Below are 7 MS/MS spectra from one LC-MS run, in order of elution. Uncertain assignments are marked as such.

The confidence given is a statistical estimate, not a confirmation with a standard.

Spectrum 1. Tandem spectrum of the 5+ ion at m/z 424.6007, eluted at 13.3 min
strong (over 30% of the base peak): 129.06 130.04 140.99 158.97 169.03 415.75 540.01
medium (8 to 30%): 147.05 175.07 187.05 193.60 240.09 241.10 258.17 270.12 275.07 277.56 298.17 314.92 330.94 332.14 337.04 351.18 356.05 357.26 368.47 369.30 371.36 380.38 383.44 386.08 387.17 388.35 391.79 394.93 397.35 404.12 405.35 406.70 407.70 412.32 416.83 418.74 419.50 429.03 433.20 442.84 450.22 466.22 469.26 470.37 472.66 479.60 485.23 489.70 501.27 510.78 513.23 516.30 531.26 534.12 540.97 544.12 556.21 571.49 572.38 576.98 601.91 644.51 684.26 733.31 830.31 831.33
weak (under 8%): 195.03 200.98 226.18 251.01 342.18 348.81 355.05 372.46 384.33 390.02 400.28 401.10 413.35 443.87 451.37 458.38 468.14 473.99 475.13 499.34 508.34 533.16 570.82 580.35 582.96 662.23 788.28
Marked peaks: 147.05 (y1 +K), 275.07 (y2 +K), 404.12 (y3 +E), 533.16 (y4 +E), 662.23 (y5 +E), 733.31 (y6 +A), 830.31 (y7 +P), 415.75 (y7²⁺), 544.12 (y9²⁺ +EK), 540.01 (y14³⁺), 129.06 (y1-H2O), 169.03 (b2-H2O), 355.05 (b4-H2O), 158.97 (a2), 831.33 (y7+i)
Match: EGEGESDKAEEKPAEEEKK
Match confidence: 99%
Other contenders: none

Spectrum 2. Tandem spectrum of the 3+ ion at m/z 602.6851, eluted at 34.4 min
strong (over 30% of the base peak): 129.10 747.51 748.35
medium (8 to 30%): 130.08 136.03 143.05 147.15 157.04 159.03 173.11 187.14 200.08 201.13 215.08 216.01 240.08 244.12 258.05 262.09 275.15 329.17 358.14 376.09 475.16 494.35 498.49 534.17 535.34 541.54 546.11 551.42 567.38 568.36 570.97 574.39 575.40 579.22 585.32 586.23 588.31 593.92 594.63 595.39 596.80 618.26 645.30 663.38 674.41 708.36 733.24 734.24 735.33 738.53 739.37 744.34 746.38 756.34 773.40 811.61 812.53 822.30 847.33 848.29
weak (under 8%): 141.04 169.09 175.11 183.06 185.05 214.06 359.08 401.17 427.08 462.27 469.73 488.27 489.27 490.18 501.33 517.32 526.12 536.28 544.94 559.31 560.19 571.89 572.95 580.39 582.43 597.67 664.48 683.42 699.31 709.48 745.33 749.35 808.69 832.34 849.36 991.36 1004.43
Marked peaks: 147.15 (y1 +K), 275.15 (y2 +K), 489.27 (y4 +TI), 618.26 (y5 +E), 746.38 (y6 +K), 663.38 (y11²⁺), 747.51 (y13²⁺ +PA), 811.61 (y14²⁺ +K), 847.33 (y15²⁺ +A), 185.05 (b2 +LA), 568.36 (b6), 129.10 (y1-H2O), 157.04 (a2 or b3²⁺), 596.80 (p-H2O³⁺), 136.03 (imm(Y))
Match: LAKPASYDTIKETIKK
Match confidence: 99%
Other contenders: none

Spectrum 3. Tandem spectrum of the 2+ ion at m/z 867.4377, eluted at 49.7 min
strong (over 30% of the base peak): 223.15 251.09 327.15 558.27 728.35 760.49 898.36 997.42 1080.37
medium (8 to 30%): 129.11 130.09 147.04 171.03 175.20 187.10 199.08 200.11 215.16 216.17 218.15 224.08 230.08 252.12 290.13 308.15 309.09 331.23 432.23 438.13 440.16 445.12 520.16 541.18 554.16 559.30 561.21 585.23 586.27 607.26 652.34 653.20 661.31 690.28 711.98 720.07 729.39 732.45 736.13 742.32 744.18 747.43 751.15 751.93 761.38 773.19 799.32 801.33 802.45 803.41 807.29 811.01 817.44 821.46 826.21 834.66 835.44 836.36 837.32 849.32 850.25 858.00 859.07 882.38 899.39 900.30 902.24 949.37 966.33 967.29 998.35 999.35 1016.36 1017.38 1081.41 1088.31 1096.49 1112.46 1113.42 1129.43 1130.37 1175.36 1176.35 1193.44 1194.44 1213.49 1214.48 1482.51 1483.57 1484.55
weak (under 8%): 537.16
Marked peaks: 147.04 (y1 +K), 218.15 (y2 +A), 331.23 (y3 +I), 432.23 (y4 +T), 561.21 (y5 +E), 690.28 (y6 +E), 837.32 (y7 +M(+15.99)), 966.33 (y8 +E), 1080.37 (y9 +N), 1193.44 (y10 +L), 661.31 (y11²⁺ +Q), 711.98 (y12²⁺ +T), 760.49 (y13²⁺ +P), 811.01 (y14²⁺ +T), 215.16 (b2 +LT), 541.18 (b5 +PTQ), 129.11 (y1-H2O), 949.37 (y8-NH3), 187.10 (a2), 967.29 (y8+i), 1081.41 (y9+i), 1194.44 (y10+i)
Match: LTPTQLNEM(+15.99)EETIAK
Match confidence: 99%
Other contenders: none

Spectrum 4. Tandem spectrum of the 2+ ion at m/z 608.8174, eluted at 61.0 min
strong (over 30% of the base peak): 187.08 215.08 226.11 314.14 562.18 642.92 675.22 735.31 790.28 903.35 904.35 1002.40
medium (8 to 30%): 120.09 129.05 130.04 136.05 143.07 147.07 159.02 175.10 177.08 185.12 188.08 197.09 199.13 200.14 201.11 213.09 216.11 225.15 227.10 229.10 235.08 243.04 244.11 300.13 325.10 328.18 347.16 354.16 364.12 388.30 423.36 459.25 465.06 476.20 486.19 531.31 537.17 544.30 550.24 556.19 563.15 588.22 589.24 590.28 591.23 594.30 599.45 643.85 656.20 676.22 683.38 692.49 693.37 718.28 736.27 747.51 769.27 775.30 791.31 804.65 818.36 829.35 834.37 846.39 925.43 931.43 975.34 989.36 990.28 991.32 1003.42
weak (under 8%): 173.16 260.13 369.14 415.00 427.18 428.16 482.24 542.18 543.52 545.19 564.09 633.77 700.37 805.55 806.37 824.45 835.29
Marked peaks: 147.07 (y1 +K), 364.12 (y3 +GC(+57.02)), 465.06 (y4 +T), 562.18 (y5 +P), 675.22 (y6 +L), 790.28 (y7 +D), 903.35 (y8 +L), 1002.40 (y9 +V), 215.08 (b2 +DV), 314.14 (b3 +V), 427.18 (b4 +L), 542.18 (b5 +D), 129.05 (y1-H2O), 197.09 (b2-H2O), 187.08 (a2), 563.15 (y5+i), 676.22 (y6+i), 791.31 (y7+i), 904.35 (y8+i), 1003.42 (y9+i)
Match: DVVLDLPTGC(+57.02)K
Match confidence: 99%
Other contenders: none

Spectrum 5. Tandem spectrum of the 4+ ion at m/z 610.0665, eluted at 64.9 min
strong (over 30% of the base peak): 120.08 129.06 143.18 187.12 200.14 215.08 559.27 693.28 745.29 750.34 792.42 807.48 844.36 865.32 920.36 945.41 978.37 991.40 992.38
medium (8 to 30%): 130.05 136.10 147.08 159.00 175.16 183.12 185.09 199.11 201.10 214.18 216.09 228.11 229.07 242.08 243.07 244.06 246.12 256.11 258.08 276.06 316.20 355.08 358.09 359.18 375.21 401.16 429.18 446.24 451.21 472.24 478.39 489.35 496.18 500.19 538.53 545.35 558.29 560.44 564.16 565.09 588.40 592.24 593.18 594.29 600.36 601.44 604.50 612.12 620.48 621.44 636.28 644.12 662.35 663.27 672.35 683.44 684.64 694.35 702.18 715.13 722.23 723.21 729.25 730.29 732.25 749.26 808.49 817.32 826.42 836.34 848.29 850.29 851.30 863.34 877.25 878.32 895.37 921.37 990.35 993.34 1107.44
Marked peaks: no ion series assigned
Match: no peptide assigned

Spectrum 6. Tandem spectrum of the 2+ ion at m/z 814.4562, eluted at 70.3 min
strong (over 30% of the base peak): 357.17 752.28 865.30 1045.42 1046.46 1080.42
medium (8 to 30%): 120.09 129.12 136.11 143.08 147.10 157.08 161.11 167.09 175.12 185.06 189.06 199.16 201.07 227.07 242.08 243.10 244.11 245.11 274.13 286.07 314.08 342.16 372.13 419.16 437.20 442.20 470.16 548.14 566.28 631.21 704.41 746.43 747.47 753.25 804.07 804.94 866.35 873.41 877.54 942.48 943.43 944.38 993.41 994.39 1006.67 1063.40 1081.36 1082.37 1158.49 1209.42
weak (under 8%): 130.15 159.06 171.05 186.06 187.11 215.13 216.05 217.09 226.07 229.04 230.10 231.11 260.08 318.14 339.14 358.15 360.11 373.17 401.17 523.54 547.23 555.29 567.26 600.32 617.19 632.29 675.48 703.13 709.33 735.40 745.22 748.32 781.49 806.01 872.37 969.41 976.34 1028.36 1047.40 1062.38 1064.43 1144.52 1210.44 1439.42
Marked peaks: 175.12 (y1 +R), 1045.42 (y10), 1158.49 (y11 +L), 242.08 (b2 +IQ), 357.17 (b3 +D), 470.16 (b4 +L), 157.08 (y1-H2O), 372.13 (y3-NH3), 339.14 (b3-H2O), 566.28 (b5-NH3), 442.20 (a4), 555.29 (a5), 358.15 (b3+i), 567.26 (b5-NH3+i), 1046.46 (y10+i)
Match: IQDLLPSGSLNTLTR
Match confidence: 70%
Other contenders: none

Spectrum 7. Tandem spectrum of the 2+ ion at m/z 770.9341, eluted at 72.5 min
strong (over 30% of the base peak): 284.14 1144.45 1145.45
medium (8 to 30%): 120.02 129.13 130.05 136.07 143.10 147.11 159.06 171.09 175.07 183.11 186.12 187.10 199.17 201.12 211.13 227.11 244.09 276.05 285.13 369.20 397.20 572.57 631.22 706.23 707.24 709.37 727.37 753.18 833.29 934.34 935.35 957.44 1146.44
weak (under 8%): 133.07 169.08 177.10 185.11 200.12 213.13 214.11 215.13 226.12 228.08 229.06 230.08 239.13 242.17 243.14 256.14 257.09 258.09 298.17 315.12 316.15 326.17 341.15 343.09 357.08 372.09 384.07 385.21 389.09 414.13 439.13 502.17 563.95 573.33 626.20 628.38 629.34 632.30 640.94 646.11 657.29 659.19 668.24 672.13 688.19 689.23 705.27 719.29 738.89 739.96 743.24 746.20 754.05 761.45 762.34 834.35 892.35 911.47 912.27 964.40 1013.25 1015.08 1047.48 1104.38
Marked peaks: 175.07 (y1 +R), 502.17 (y4 +VVE), 631.22 (y5 +E), 746.20 (y6 +D), 833.29 (y7 +S), 934.34 (y8 +T), 1047.48 (y9 +I), 1144.45 (y10 +P), 171.09 (b2 +LG), 284.14 (b3 +L), 397.20 (b4 +I), 892.35 (b9-H2O), 143.10 (a2), 256.14 (a3), 369.20 (a4), 834.35 (y7+i), 935.35 (y8+i), 1145.45 (y10+i)
Match: LGLIPITSDEVVER
Match confidence: 99%
Other contenders: none

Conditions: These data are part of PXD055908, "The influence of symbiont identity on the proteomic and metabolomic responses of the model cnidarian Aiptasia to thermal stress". The material is from Exaiptasia diaphana. Sample conditions: material: host tissue fraction (symbionts removed). Protease used: trypsin. The measurements used Orbitrap Fusion Lumos as the mass spectrometer and HCD for fragmentation. Fragment m/z values are accurate only to about 0.5.